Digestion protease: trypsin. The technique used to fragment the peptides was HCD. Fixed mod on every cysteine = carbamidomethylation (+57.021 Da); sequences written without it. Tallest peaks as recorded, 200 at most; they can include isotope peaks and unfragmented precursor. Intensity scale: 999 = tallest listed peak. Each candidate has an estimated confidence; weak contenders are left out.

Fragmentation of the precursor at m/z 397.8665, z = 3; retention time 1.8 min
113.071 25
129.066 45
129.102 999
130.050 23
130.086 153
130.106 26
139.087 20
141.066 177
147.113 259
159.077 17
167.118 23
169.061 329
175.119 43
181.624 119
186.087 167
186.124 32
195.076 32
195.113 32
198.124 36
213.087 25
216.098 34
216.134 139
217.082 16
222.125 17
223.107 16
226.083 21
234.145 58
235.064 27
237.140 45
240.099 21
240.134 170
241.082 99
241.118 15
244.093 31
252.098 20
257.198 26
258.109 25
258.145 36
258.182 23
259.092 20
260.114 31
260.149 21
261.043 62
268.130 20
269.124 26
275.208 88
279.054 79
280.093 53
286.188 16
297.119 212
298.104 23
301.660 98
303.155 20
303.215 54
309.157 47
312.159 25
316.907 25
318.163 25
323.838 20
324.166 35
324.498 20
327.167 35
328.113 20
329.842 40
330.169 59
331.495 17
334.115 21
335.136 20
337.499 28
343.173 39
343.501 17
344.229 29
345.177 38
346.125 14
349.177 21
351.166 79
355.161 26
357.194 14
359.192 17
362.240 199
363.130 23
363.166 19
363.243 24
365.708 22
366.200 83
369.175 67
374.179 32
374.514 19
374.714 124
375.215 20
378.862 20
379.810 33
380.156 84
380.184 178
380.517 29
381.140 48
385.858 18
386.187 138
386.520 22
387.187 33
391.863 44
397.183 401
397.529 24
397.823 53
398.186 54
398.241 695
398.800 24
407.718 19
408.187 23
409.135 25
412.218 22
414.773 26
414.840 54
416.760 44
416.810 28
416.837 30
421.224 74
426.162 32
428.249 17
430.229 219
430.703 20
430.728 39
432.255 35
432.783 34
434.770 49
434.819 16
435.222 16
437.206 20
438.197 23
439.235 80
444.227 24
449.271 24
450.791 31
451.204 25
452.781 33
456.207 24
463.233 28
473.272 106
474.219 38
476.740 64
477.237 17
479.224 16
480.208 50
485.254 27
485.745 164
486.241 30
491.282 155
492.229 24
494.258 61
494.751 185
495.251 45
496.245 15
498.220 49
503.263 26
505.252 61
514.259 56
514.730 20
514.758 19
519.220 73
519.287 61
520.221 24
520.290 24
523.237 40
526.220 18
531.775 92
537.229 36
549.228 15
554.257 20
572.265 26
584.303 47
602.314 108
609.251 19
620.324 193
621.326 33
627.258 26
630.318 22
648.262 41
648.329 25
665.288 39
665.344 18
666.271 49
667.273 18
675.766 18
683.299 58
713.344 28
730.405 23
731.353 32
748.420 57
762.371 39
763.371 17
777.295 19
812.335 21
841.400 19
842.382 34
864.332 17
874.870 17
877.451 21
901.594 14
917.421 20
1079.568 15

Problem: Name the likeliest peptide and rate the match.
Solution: EGQEKEESKK
Confidence in the match: firm
Other candidates: none close

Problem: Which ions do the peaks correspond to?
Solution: y1-H2O 129.102; y1-NH3 130.086; y1-H2O isotope 130.106; y1 147.113; a2 159.077; b2-H2O 169.061; y3 2+ 181.624; y4-H2O 2+ 237.140; y2-H2O 257.198; y2-NH3 258.182; y2 275.208; b3-H2O 297.119; b3-NH3 298.104; y5-H2O 2+ 301.660; ESK-H2O internal 327.167; EES-H2O internal 328.113; y3-H2O 344.229; ESK internal 345.177; EES internal 346.125; y3 362.240; y3 isotope 363.243; y6-H2O 2+ 365.708; y6-NH3 2+ 366.200; EKE-H2O internal 369.175; y6 2+ 374.714; y6 2+ isotope 375.215; EKE internal 387.187; p-H2O 3+ 391.863; b4-H2O 426.162; y7-H2O 2+ 430.229; y7-H2O 2+ isotope 430.728; y7 2+ 439.235; y4-H2O 473.272; KEES internal 474.219; y4 491.282; y8-H2O 2+ 494.258; y8-NH3 2+ 494.751; y8-NH3 2+ isotope 495.251; y8 2+ 503.263; b9-NH3 2+ 514.730; y9 2+ 531.775; b5-H2O 554.257; b5 572.265; y5-H2O 602.314; y5 620.324; y5 isotope 621.326; b6-H2O 683.299; y6-H2O 730.405; y6 748.420; b7-H2O 812.335

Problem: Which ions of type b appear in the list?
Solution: b5.